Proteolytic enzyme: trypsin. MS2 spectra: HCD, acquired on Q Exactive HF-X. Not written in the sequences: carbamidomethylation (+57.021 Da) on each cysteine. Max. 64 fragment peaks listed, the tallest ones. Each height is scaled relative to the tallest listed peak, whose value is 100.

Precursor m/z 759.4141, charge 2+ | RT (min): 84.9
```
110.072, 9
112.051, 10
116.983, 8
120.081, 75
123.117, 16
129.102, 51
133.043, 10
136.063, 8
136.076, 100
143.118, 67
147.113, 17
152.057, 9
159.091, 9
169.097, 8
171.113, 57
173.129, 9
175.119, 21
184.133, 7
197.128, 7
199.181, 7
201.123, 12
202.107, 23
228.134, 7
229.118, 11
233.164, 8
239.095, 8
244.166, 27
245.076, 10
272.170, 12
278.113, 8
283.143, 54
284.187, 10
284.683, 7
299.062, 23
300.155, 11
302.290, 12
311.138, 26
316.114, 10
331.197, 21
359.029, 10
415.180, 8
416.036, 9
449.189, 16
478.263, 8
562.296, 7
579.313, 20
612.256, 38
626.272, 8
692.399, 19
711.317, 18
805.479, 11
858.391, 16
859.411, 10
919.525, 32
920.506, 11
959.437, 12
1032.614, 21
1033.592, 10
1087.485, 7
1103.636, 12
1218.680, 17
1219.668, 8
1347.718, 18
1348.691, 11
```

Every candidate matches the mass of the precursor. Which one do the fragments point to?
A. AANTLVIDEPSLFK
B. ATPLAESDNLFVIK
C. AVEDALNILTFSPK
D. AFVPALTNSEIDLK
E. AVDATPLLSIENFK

Answer: C
Series b and y, matched ions: 1 for A, 1 for B, 15 for C, 1 for D and 3 for E.

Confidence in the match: near certain, 99%
Marked peaks: immonium F (120.081), a(2) (143.118), b(2) (171.113), y(1)-H2O (129.102), y(8) (919.525), y(2) (244.166), y(9) (1032.614), y(3) (331.197), y(5) (579.313), y(6) (692.399), y(12) (1347.718), y(11) (1218.680), y(1) (147.113), y(10) (1103.636), y(7) (805.479), b(3) (300.155), EDA internal (316.114), y(4) (478.263), b(4) (415.180), y(5)-NH3 (562.296)